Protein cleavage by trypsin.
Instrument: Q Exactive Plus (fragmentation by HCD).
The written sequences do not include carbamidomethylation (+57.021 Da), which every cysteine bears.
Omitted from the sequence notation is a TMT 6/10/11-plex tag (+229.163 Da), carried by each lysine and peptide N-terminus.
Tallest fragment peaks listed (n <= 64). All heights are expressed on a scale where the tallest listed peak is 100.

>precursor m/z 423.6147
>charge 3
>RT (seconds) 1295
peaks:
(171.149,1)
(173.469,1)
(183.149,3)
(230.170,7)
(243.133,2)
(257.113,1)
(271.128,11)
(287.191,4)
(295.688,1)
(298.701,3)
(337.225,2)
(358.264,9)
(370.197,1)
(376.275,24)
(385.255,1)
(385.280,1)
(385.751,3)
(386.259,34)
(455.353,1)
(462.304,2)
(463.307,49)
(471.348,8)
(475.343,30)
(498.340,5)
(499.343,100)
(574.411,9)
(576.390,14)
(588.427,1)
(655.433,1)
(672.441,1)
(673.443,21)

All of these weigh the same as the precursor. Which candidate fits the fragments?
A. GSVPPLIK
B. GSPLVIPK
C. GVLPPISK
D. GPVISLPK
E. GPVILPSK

C = GVLPPISK. Matched b and y ions: 2 for A, 2 for B, 9 for C, 4 for D and 5 for E.

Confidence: 0.99
Assignments: y1 +K 376.275; y2 +S 463.307; y3 +I 576.390; y4 +P 673.443; y4^2 337.225; y5^2 +P 385.751; b1 +G 287.191; b2 +V 386.259; b3 +L 499.343; y4-18 655.433; a2 358.264; a3 471.348; whole tag 230.170